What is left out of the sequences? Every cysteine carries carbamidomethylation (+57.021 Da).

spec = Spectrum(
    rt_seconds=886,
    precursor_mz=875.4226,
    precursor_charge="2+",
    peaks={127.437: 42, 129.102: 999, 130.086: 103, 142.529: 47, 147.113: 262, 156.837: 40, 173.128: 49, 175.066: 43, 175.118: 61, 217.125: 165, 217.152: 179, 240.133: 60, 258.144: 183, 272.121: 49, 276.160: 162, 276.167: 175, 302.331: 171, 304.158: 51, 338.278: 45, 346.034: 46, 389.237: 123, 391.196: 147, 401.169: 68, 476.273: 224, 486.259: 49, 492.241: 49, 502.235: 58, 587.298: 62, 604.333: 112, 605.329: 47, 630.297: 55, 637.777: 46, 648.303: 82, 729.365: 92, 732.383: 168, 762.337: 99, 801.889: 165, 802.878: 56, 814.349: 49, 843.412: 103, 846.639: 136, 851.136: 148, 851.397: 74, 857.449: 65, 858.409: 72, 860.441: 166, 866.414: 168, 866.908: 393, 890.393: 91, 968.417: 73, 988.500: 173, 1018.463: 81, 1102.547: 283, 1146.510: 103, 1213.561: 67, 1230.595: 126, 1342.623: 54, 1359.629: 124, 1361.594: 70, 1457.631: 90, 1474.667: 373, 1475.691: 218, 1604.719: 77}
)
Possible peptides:
1. FKDEQNQQQQSLEK [0.99]
Modified residues: none
Theoretical neutral mass: 1748.8329 Da
Share of listed intensity explained: 71%
Bond coverage: 13 of 13
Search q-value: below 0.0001
What each peak is: 129.102 y1-H2O, 130.086 y1-NH3, 147.113 y1, 258.144 y2-H2O, 276.160 y2, 276.167 b2, 389.237 y3, 391.196 b3, 476.273 y4, 502.235 b4-H2O, 587.298 y5-NH3, 604.333 y5, 630.297 b5-H2O, 637.777 b10^2+, 648.303 b5, 732.383 y6, 762.337 b6, 801.889 y13^2+, 843.412 y7-NH3, 860.441 y7, 866.414 p-H2O^2+, 866.908 p-NH3^2+, 890.393 b7, 988.500 y8, 1018.463 b8, 1102.547 y9, 1146.510 b9, 1213.561 y10-NH3, 1230.595 y10, 1342.623 y11-NH3, 1359.629 y11, 1361.594 b11, 1457.631 y12-NH3, 1474.667 b12

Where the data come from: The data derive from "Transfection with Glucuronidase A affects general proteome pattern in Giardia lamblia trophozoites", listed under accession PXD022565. The analysed material came from Giardia duodenalis assemblage B. Experimental condition: strain: WBC6; material: trophozoites; genotype: wild type (untransfected); medium: modified TYI-S-33. Protein cleavage by trypsin. MS/MS on Q Exactive HF, fragmentation by HCD.